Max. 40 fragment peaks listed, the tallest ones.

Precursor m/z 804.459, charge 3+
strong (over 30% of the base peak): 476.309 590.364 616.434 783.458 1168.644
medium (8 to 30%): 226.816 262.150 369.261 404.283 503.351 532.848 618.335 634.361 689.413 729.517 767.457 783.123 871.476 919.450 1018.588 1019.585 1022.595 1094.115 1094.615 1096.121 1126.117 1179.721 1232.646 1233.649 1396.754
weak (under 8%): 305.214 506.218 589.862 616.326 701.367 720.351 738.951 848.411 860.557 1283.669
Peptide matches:
#1 (+304.21)-K(+304.21)VDIDPTVGLM(+15.99)PFQAR (near certain, 99%)
Calculated monoisotopic mass: 2410.3539 Da | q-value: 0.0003 | Protein match: Succinate--CoA ligase [ADP-forming] subunit beta (sucC, Q6MGW1) | Residues whose order the peaks leave open: V2-D3, P6-T7, L10-M11, P12-F13, Q14-R16
Identified fragments:
590.364  b5²⁺
1168.644  y11-CH4SO
476.309  b3²⁺
783.458  precursor-CH4SO³⁺ M+1
783.123  precursor-CH4SO³⁺
871.476  y8-CH4SO
1233.649  y11 M+1
1019.585  b13²⁺
1232.646  y11
618.335  y5
689.413  b7²⁺
767.457  b9²⁺
1396.754  y13-CH4SO
369.261  b1²⁺
532.848  b4²⁺
1179.721  b5
305.214  intact tag
701.367  y6-CH4SO
738.951  b8²⁺
1283.669  y12-CH4SO
Probable second peptide in the scan: (+304.21)-VVLIMGTGSNNTAQTIEDSR (3+, m/z 804.09): y2 262.150, b2 503.351, y4 506.218, b3 616.434, y6 720.351, b4 729.517, y7 848.411, b5 860.557, y8 919.450

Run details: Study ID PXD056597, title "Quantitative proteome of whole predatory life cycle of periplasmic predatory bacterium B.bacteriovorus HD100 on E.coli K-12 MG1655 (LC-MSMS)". Species: Bdellovibrio bacteriovorus HD100. Experimental condition: strain: HD100 and K-12 MG1655; material: cell pellet; genotype: wild type; medium: Ca/HEPES buffer. Proteolysis was carried out with trypsin. Data acquired on Orbitrap Fusion Lumos.